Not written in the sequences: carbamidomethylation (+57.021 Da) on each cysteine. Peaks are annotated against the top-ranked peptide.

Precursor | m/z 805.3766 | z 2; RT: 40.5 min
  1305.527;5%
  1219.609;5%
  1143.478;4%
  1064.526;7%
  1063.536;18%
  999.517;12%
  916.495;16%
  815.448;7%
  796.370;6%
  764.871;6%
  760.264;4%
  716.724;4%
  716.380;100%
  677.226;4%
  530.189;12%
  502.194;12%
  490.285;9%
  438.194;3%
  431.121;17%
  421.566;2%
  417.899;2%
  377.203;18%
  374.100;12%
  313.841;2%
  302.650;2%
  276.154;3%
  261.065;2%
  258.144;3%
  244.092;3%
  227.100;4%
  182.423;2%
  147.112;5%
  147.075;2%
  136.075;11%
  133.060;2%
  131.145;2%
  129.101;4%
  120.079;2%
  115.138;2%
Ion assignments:
ion	m/z
y1	147.112
y2	276.154
y3	377.203
y4	490.285
y6	716.380
y7	815.448
y8	916.495
y9	1063.536
y11	1219.609
b2	244.092
y1-H2O	129.101
y2-H2O	258.144
b3-NH3	374.100
b4-NH3	431.121
b5-NH3	530.189
b6-NH3	677.226
p-H2O^2	796.370
PE internal	227.100
Suggested sequence: QDM[Oxidation]GVM[Oxidation]TVPEITEK
How sure: confident
Next best: n/a
Mods: oxidation on M3 and oxidation on M6 | Chemical formula: C66H112N16O26S2 | Calculated mass: 1608.7375 Da | Error: +0.7 ppm | Bonds covered: 10 of 13 | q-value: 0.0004 | Observed mass: 1608.739 Da | Order taken from the database: Q1-D2, G4-V5, P9-E10

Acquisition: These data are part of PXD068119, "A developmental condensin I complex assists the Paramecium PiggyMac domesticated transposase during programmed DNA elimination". Taxon: Paramecium tetraurelia. The study asks how the Paramecium PiggyMac (Pgm) domesticated transposase and its PgmL partners are targeted during programmed DNA elimination. Proximity labelling proteomes of Pgm and PgmL4a revealed condensin I subunits, and immunoprecipitations of a developmental condensin tested its physical links to the cleavage machinery. Proteins were subjected to digestion with trypsin. For these measurements the instrument was timsTOF Pro 2.